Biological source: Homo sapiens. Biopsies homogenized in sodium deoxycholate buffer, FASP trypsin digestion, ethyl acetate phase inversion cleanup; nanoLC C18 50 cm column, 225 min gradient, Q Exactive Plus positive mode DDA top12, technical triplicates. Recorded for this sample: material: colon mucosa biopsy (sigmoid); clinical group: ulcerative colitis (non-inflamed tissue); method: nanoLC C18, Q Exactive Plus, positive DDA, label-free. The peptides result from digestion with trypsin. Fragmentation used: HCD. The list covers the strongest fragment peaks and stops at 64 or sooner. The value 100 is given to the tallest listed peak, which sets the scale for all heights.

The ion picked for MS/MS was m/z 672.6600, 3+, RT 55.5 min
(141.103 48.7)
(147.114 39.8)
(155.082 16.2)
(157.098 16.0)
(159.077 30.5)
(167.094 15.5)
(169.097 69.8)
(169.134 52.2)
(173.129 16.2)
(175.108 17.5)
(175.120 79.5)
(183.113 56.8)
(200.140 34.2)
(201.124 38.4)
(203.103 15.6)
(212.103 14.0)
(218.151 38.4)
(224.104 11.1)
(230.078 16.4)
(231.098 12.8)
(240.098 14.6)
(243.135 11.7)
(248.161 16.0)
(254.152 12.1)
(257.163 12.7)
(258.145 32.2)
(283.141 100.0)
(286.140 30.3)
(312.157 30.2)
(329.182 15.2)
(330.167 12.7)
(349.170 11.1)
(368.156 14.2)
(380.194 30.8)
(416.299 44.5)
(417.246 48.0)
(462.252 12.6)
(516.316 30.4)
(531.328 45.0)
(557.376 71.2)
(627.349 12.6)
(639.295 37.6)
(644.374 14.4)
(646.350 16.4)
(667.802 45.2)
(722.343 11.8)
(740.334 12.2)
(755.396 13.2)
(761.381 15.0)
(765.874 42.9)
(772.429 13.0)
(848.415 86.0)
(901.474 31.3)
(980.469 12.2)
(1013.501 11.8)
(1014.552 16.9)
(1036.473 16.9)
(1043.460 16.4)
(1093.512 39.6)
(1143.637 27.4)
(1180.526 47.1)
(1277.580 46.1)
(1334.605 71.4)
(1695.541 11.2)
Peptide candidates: {"TTPANPVGPSGGMSDDDKIR with an M+1 precursor": "90%"}
Molecular formula: C82H135N25O32S
Calculated monoisotopic mass: 2013.9426 Da
Backbone bonds with an ion: 13 of 19
Source protein: Conserved oligomeric Golgi complex subunit 2 (COG2, Q14746)
Protein positions: 673-692
Taxon: Homo sapiens
Neutral mass: 2014.958 Da (M+1 peak)
Order not shown by the fragments: P3-N5, P6-V7, G12-M13, K18-I19
Fragment assignments:
(141.103 48.7) "unassigned"
(147.114 39.8) "unassigned"
(155.082 16.2) "unassigned"
(157.098 16.0) "unassigned"
(159.077 30.5) "unassigned"
(167.094 15.5) "unassigned"
(169.097 69.8) "unassigned"
(169.134 52.2) "unassigned"
(173.129 16.2) "unassigned"
(175.108 17.5) "a(2)"
(175.120 79.5) "y(1)"
(183.113 56.8) "unassigned"
(200.140 34.2) "y(3)-NH3^2"
(201.124 38.4) "unassigned"
(203.103 15.6) "b(2)"
(212.103 14.0) "unassigned"
(218.151 38.4) "unassigned"
(224.104 11.1) "unassigned"
(230.078 16.4) "unassigned"
(231.098 12.8) "unassigned"
(240.098 14.6) "unassigned"
(243.135 11.7) "unassigned"
(248.161 16.0) "unassigned"
(254.152 12.1) "internal-PVG"
(257.163 12.7) "y(4)-H2O^2"
(258.145 32.2) "unassigned"
(283.141 100.0) "internal-PAN"
(286.140 30.3) "unassigned"
(312.157 30.2) "unassigned"
(329.182 15.2) "unassigned"
(330.167 12.7) "unassigned"
(349.170 11.1) "unassigned"
(368.156 14.2) "unassigned"
(380.194 30.8) "internal-PANP"
(416.299 44.5) "y(3)"
(417.246 48.0) "unassigned"
(462.252 12.6) "unassigned"
(516.316 30.4) "unassigned"
(531.328 45.0) "y(4)"
(557.376 71.2) "unassigned"
(627.349 12.6) "unassigned"
(639.295 37.6) "y(12)^2"
(644.374 14.4) "unassigned"
(646.350 16.4) "y(5)"
(667.802 45.2) "y(13)^2"
(722.343 11.8) "unassigned"
(740.334 12.2) "unassigned"
(755.396 13.2) "unassigned"
(761.381 15.0) "y(6)"
(765.874 42.9) "y(15)^2"
(772.429 13.0) "unassigned"
(848.415 86.0) "y(7)"
(901.474 31.3) "unassigned"
(980.469 12.2) "unassigned"
(1013.501 11.8) "unassigned"
(1014.552 16.9) "unassigned"
(1036.473 16.9) "y(9)"
(1043.460 16.4) "unassigned"
(1093.512 39.6) "y(10)"
(1143.637 27.4) "unassigned"
(1180.526 47.1) "y(11)"
(1277.580 46.1) "y(12)"
(1334.605 71.4) "y(13)"
(1695.541 11.2) "unassigned"